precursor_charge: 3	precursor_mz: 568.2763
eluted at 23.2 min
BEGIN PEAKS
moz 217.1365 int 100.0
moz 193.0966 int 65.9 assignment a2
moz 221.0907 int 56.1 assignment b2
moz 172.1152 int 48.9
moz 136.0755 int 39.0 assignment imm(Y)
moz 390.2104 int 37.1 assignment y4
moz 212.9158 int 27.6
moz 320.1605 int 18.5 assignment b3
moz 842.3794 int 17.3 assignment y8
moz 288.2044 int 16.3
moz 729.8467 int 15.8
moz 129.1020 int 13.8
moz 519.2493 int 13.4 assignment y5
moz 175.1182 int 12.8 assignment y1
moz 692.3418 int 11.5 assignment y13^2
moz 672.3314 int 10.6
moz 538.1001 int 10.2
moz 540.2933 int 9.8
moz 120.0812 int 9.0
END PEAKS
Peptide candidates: {"GYVLDQGKDAHEGTGR": "good"}
Modifications: none
Chemical formula: C71H111N23O26
Calculated monoisotopic mass: 1701.8071 Da
Mass error: +0.0 ppm
Intensity explained: 51%
Bond coverage: 6 of 15
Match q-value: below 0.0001
Measured neutral mass: 1701.807 Da

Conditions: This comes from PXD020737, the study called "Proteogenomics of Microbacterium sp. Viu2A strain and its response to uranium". This sample is of Microbacterium sp. origin. Sample details: strain: Viu2A. enzyme=trypsin. Data acquired on Q Exactive HF.